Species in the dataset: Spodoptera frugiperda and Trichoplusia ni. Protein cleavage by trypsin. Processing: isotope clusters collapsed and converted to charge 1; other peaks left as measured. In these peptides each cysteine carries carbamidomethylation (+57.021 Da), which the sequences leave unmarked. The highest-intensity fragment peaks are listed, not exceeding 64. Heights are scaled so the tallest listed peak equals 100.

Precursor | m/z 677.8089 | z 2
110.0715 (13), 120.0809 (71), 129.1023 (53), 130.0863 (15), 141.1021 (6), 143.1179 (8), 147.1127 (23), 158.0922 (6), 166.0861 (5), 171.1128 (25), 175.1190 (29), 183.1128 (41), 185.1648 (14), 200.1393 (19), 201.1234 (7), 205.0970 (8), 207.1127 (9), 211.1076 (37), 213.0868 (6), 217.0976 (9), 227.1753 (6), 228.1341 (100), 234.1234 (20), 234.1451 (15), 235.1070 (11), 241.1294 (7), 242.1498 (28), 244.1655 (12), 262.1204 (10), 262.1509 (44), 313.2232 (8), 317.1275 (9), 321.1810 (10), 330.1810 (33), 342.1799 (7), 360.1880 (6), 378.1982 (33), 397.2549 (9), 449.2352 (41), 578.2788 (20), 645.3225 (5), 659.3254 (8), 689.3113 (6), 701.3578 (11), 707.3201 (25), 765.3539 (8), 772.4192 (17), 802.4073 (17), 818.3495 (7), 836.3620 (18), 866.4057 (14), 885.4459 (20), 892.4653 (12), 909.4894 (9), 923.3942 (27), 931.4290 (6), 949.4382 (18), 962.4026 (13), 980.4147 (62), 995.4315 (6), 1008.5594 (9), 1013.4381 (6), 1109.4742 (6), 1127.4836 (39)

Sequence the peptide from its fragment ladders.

The precursor sits at m/z 677.8089 with charge 2+, so the neutral mass is 1353.603 Da.

In the y series, reading runs from the C-terminus and begins at water plus a proton (19.018):
y1 147.1127: +128.0949 = K
y2 234.1451: +87.0324 = S
y4 378.1982: +144.0531 = a mass that would fit G + S
y5 449.2352: +71.0370 = A
y6 578.2788: +129.0436 = E
y7 707.3201: +129.0413 = E
y8 836.3620: +129.0419 = E
y9 923.3942: +87.0322 = S
y10 980.4147: +57.0205 = G
y11 1127.4836: +147.0689 = F
Remaining mass between the last y ion and MH+: 227.13 = a mass that would fit A + R, or L/I + N, or Q + V

Putting the steps together: <gap 227.13>FGSEEEA<gap 144.0531>SK. This is not a full sequence.

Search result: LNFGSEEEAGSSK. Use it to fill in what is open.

Gap 227.13 -> LN (227.127)
Gap 144.0531 -> GS (144.053)
Total: 1353.605 Da calculated, 1353.603 Da from the precursor.

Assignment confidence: near certain, 99%
Fragment assignments: y1+ = 147.1127 | y2+ = 234.1451 | y4+ = 378.1982 | y5+ = 449.2352 | y6+ = 578.2788 | y7+ = 707.3201 | y8+ = 836.3620 | y9+ = 923.3942 | y10+ = 980.4147 | y11+ = 1127.4836 | b2+ = 228.1341 | y1-H2O+ = 129.1023 | y1-NH3+ = 130.0863 | y4-H2O+ = 360.1880 | y7-H2O+ = 689.3113 | y8-H2O+ = 818.3495 | y10-H2O+ = 962.4026 | y11-H2O+ = 1109.4742 | b2-NH3+ = 211.1076 | a2+ = 200.1393 | internal FG = 205.0970 | internal NF-CO = 234.1234 | internal NF = 262.1204 | imm F = 120.0809